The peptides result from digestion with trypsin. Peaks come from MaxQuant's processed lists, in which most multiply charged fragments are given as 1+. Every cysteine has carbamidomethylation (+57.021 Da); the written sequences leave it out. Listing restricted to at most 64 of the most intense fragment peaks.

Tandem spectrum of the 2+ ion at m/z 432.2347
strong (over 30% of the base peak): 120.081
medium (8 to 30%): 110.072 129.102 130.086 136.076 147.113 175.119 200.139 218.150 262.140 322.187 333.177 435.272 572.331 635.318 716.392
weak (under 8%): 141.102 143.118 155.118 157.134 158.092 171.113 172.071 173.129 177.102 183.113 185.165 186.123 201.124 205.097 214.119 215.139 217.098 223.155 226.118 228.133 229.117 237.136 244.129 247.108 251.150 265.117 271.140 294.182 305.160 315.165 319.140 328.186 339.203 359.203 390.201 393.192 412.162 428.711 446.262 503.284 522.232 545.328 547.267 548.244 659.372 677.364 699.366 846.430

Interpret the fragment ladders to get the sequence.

The precursor ion (m/z 432.2347, charge 2+) has a neutral mass of 862.455 Da.

y ions, from the C-terminus, starting at water plus a proton (19.018):
y1 147.113: +128.095 = K
y2 218.150: +71.037 = A
y3 333.177: +115.027 = D
y4 446.262: +113.085 = L/I
y5 545.328: +99.066 = V
y6 659.372: +114.044 = N
y7 716.392: +57.020 = G
From the final y ion to the full peptide (MH+): 147.07 = F

With a proton (1.007) as the starting point, the b ladder from the N-terminus reads:
b2 205.097: +204.090 = a gap that fits F + G (order open)
b3 319.140: +114.043 = N

It matches FGNVLDAK, which is 862.455 Da by calculation. Telling L from I takes more than these masses.

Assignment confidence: 0.99
Identified fragments:
120.081,F immonium
129.102,y1-H2O
147.113,y1
218.150,y2
200.139,y2-H2O
716.392,y7
130.086,y1-NH3
333.177,y3
205.097,b2
177.102,a2
446.262,y4
186.123,internal-NV-CO
271.140,internal-GNV
214.119,internal-NV
319.140,b3
201.124,y2-NH3
172.071,internal-GN
699.366,y7-NH3
659.372,y6
545.328,y5
229.117,internal-LD
328.186,internal-VLD
315.165,y3-H2O